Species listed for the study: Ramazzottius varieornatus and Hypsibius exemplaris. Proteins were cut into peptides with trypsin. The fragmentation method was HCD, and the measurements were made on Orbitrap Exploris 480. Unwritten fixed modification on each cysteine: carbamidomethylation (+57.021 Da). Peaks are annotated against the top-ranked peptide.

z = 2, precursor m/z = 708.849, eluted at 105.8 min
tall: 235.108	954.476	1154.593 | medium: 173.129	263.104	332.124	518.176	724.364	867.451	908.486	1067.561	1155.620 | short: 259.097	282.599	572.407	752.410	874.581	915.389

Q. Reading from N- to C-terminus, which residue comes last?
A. Lysine, symbol K.

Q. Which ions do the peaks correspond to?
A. y6 at 752.410, y7 at 867.451, y8 at 954.476, y9 at 1067.561, y10 at 1154.593, b2 at 263.104, b8 at 915.389, b3-H2O at 332.124, a2 at 235.108

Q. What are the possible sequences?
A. DFSLSDSYELIK
Probability correct: 99%